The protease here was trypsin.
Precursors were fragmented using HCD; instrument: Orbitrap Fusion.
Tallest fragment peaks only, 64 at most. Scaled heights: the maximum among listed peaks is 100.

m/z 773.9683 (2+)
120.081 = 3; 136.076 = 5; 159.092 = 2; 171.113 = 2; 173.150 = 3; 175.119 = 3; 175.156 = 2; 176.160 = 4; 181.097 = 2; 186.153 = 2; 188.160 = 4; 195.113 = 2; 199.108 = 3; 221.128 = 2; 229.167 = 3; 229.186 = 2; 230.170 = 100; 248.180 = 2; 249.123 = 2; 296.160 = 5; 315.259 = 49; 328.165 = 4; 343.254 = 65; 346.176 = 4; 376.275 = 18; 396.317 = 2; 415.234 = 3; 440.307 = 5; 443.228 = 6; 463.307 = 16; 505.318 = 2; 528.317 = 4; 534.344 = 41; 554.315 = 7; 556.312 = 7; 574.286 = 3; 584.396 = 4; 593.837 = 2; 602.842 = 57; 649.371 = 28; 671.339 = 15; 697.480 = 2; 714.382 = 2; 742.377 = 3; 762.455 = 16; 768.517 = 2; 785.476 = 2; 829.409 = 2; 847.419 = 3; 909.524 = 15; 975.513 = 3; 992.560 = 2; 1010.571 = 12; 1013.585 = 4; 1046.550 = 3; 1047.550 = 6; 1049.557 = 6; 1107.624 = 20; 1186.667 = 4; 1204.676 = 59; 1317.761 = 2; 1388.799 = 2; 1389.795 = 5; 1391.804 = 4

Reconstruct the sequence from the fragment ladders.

Charge 2+ and m/z 773.9683 put the neutral mass of the precursor at 1545.922 Da.

y series from the C-terminal end, starting value H2O + H+ (19.018):
y1 376.275: +357.257 = K(+229.16)
y2 463.307: +87.032 = S
y3 534.344: +71.037 = A
y4 649.371: +115.027 = D
y5 762.455: +113.084 = L/I
y6 909.524: +147.069 = F
y7 1010.571: +101.047 = T
y8 1107.624: +97.053 = P
y9 1204.676: +97.052 = P
End of the y ladder to MH+: 342.25 = L/I with the terminal +229.16

b series, N-terminal residue first, counted from a proton (1.007):
b1 343.254: +342.247 = L/I with the terminal +229.16
b2 440.307: +97.053 = P
b 785.476: +345.169 = residues not identified by this step
b 1013.585: +228.109 = a gap that could be D + L/I, or E + V, or M + P
From the last b ion to the whole peptide (MH+ - H2O): 515.33 = residues not identified by this step

The matched peptide reads [TMT6plex]-LPPTFLDASK[TMT6plex] and has a calculated mass of 1545.917 Da. Note that the steps do not separate L from I.

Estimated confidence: 0.99
Annotation:
intact tag	230.170
b1	343.254
y9	1204.676
y9++	602.842
a1	315.259
y3	534.344
y4	649.371
y8	1107.624
y1	376.275
y5	762.455
y2	463.307
y6	909.524
int. PPTFLD	671.339
y7	1010.571
int. PPTFL	556.312
y8++	554.315
int. PPTF	443.228
b2	440.307
int. PPT	296.160
y9-H2O	1186.667
b7	1013.585
int. PTF	346.176
int. PTF-H2O	328.165
int. PT	199.108
int. PTFLD	574.286
imm(F)	120.081
int. PT-H2O	181.097
b5	785.476
int. PT-CO	171.113
y9-H2O++	593.837
int. TF-CO	221.128
y7-H2O	992.560
int. PP	195.113
int. TF	249.123